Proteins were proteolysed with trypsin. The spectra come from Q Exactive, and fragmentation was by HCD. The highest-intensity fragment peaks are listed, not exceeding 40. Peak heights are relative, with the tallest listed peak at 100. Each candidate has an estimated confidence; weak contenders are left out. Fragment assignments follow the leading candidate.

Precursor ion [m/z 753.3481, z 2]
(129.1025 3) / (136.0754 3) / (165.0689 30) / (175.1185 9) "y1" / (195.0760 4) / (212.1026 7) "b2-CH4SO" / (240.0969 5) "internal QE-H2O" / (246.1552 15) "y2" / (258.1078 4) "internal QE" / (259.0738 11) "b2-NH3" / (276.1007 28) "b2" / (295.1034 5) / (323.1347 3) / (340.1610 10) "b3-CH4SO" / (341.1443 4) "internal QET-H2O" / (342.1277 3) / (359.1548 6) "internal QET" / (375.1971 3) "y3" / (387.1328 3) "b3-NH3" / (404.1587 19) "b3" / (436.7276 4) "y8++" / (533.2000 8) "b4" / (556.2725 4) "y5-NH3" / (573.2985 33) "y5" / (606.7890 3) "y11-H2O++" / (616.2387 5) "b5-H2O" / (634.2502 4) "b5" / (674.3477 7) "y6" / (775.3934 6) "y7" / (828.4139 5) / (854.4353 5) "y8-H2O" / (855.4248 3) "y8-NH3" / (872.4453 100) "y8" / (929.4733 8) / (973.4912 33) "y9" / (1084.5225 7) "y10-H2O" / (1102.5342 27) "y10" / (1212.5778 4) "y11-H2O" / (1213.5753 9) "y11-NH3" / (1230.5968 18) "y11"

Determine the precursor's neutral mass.
That works out to 1504.682 Da: (m/z − 1.00728) × 2.

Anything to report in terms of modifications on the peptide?
Yes. The peptide carries the following: oxidation on M1.

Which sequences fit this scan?
1. M[Oxidation]QQETPTTPTEAR	near certain, 99%

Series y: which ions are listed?
y1, y2, y3, y5, y6, y7, y8, y9, y10 and y11.

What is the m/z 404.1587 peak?
The peak at m/z 404.1587 is the ion b3, which here means the first 3 residues (MQQ), charge 1+.